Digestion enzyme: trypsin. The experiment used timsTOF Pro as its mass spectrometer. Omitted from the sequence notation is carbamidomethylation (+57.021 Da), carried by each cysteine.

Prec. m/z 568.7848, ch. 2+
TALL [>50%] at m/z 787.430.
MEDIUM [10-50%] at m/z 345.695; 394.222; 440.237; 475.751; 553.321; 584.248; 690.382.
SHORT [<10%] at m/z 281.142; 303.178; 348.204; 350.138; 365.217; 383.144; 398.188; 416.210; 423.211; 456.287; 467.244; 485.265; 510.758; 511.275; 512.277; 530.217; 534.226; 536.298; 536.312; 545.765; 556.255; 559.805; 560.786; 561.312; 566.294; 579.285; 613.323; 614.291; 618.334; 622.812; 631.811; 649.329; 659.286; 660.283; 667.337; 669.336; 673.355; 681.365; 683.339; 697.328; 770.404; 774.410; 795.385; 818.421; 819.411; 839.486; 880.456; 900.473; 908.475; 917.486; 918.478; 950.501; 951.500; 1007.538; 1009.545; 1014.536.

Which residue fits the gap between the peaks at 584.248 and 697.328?
Delta = 113.080; match: leucine or isoleucine (L/I) (residue mass 113.084).

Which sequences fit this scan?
{"DAYPHIHQR": 0.99}

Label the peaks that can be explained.
787.430 → y6
553.321 → y4
690.382 → y5
440.237 → y3
394.222 → y6++
345.695 → y5++
475.751 → y7++
584.248 → b5
423.211 → y3-NH3
770.404 → y6-NH3
697.328 → b6
303.178 → y2
350.138 → b3
669.336 → a6
511.275 → y8++
556.255 → a5
951.500 → y7 M+1
536.298 → y4-NH3
673.355 → y5-NH3
467.244 → y7-NH3++
950.501 → y7
485.265 → internal PHIH
348.204 → internal PHI
613.323 → internal PHIHQ

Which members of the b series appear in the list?
b3, b5 and b6.

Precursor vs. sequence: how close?
theoretical_mz=568.7834; error=+2.4 ppm.

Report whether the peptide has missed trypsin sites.
No missed cleavages.

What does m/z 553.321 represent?
m/z 553.321 is assigned as y4, that is, the last 4 residues (IHQR), charge 1+.